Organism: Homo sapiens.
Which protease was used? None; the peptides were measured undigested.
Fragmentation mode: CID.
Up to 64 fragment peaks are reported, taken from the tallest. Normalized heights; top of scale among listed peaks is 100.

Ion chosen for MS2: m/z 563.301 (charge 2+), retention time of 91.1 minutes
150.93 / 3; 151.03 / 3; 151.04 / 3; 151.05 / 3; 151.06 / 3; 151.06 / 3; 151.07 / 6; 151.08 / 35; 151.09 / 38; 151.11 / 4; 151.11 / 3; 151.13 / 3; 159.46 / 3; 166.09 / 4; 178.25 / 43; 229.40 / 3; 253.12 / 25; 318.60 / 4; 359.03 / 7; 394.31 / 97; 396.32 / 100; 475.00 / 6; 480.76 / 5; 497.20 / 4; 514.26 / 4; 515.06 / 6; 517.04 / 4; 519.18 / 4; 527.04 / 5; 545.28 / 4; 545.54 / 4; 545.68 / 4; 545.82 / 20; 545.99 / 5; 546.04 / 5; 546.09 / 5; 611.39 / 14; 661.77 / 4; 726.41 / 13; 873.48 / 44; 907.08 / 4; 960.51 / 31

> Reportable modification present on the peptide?
No, there is none to report.

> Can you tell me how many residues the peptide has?
A total of 9 residues.

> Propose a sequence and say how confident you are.
- RLIDLDFSF - very high, 99%

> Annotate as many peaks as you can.
y1 = 166.09, y2 = 253.12, b5 = 611.39, b6 = 726.41, b7 = 873.48, b8 = 960.51, b8++ = 480.76, y4-H2O = 497.20

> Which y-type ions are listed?
y1 and y2.

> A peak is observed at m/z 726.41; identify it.
m/z 726.41, ion b6, the first 6 residues (RLIDLD), charge 1+.

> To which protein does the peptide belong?
Cytoplasmic dynein 2 intermediate chain 1 (DYNC2I1, Q8WVS4), residues 495 to 503.